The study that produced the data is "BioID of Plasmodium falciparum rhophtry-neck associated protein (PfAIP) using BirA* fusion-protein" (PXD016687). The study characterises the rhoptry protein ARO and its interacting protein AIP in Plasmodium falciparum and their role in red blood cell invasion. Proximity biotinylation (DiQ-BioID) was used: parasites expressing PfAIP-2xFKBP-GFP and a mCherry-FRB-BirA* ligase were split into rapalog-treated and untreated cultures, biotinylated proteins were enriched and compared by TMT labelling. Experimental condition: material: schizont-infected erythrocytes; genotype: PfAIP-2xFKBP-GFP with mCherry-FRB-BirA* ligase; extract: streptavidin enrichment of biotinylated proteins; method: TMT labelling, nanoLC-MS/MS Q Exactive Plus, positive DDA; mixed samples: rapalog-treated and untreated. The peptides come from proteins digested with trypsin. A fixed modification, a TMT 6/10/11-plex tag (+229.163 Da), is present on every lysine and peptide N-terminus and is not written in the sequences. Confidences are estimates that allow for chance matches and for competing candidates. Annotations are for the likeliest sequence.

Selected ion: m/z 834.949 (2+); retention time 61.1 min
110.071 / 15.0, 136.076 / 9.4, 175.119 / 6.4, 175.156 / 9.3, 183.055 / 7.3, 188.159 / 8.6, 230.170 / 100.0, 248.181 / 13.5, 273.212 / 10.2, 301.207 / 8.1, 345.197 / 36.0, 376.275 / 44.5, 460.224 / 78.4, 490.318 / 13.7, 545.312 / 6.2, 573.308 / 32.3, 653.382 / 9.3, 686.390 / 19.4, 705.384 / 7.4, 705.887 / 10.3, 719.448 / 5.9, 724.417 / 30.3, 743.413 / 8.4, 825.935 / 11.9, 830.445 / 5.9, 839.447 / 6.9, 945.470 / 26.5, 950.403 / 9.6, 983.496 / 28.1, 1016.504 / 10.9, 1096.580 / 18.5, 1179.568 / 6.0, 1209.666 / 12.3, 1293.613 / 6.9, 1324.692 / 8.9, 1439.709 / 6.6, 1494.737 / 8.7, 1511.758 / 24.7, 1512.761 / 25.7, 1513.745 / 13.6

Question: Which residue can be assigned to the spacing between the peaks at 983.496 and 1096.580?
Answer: A difference of 113.084 is observed; it matches leucine or isoleucine (L/I), residue mass 113.084.

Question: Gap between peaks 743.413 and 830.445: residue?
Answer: For a gap of 87.032, the match is serine (S), with residue mass 87.032.

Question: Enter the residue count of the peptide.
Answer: 11 residues long.

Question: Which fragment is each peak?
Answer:
y(1)	376.275
y(2)	490.318
y(3)	653.382
y(4)	724.417
y(5)	839.447
y(7)	983.496
y(8)	1096.580
y(9)	1209.666
y(10)	1324.692
b(1)	345.197
b(2)	460.224
b(3)	573.308
b(4)	686.390
b(5)	743.413
b(6)	830.445
b(7)	945.470
b(8)	1016.504
b(9)	1179.568
b(10)	1293.613
a(3)	545.312
precursor-H2O^2+	825.935
Imm-Y	136.076
whole tag	230.170

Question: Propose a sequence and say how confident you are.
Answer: DDIIGSDAYNK (firm)

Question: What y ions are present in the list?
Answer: y1, y2, y3, y4, y5, y7, y8, y9 and y10.

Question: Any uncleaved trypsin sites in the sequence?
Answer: Count: 0.